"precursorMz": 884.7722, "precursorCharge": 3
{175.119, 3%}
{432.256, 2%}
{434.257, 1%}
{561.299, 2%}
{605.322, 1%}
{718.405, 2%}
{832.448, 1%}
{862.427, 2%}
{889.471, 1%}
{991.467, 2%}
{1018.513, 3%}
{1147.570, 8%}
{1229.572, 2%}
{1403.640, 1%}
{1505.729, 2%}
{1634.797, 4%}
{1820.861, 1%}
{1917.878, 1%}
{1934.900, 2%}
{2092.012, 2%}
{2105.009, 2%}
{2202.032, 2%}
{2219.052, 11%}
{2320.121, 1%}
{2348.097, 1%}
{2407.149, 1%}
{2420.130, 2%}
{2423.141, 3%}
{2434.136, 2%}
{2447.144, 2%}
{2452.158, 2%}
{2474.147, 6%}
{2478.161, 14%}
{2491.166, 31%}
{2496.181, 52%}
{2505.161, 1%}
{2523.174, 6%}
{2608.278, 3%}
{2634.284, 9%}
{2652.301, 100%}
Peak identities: 175.119 [y1]; 432.256 [y4]; 561.299 [y5]; 862.427 [y8]; 991.467 [y9]; 1147.570 [y10]; 1634.797 [y15]; 1820.861 [y17]; 1934.900 [y18]; 2105.009 [y20]; 2219.052 [y21]; 434.257 [b1]; 605.322 [b3]; 718.405 [b4]; 832.448 [b5]; 889.471 [b6]; 1018.513 [b7]; 1505.729 [b12]; 2092.012 [b17]; 2320.121 [b19]; 2407.149 [b20]; 1403.640 [y13-NH3]; 1917.878 [y18-NH3]; 2202.032 [y21-NH3]; 2652.301 [precursor]
Interpretation: [+304.2071]-ENGINGELTSADRETAEEVSAR
Posterior probability: 0.99
Chemical formula: C101[13C]7H179N31[15N]2O44 | Calculated monoisotopic mass: 2651.2959 Da | Precursor error: -0.4 ppm | Share of listed intensity explained: 54% | Cleavages seen: 15 of 21 | From protein: Microtubule-associated protein 2 (Map2, P15146) | Taxon: Rattus norvegicus | Observed mass: 2651.295 Da | Order taken from the database: L8-D12, T15-E17

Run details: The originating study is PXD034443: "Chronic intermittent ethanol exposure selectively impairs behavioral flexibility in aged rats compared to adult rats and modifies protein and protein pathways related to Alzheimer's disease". The sample was sourced from Rattus norvegicus. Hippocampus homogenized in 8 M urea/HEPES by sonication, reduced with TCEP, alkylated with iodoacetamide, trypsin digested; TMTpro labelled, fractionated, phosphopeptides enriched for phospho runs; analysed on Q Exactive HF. Experimental condition: material: hippocampus; time: young adult (8 weeks old at start); tmt mix: ethanol gavage and water gavage rats; fraction: 2. The enzyme used for digestion was trypsin. Spectrometer: Q Exactive HF.